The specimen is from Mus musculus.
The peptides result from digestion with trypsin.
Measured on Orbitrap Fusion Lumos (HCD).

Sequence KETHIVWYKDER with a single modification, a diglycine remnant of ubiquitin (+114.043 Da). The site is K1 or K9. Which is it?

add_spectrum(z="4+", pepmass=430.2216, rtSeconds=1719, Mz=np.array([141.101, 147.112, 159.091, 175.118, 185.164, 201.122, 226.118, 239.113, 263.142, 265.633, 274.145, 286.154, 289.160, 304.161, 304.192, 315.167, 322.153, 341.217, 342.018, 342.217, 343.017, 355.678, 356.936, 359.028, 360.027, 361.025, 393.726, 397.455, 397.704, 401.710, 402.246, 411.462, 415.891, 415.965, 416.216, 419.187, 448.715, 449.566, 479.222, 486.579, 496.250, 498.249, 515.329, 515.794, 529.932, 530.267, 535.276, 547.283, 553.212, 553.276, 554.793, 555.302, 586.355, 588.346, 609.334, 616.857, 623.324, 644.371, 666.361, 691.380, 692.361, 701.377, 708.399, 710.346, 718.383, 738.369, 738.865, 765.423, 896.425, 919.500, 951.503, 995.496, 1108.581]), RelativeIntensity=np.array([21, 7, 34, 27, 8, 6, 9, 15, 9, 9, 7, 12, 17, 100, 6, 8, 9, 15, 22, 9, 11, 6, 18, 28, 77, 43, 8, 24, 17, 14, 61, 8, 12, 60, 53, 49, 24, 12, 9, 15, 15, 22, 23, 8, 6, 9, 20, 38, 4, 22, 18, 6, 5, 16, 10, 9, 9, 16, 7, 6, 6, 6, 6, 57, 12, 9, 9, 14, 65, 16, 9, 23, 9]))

The site of modification is K1; the peptide is K(gg)ETHIVWYKDER. There is a fit between y4 at 547.283, y5 at 710.346 and y6 at 896.425 and K1, and none between y4 at 547.283, y5 at 710.346 and y6 at 896.425 and K9.

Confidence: 99%
Peaks accounted for: y1 +R (175.118); y2 +E (304.161); y3 +D (419.187); y4 +K (547.283); y4^2 (274.145); y5 +Y (710.346); y5^2 (355.678); y6 +W (896.425); y6^2 (448.715); y7 +V (995.496); y7^2 (498.249); y8 +I (1108.581); y8^2 (554.793); y9^2 +H (623.324); y10^3 +T (449.566); y11^2 +E (738.369); y2-H2O (286.154); y4-NH3^2 (265.633); b7-NH3^2 (496.250); internal-TH (239.113); immonium W (159.091); y11^2 isotope (738.865)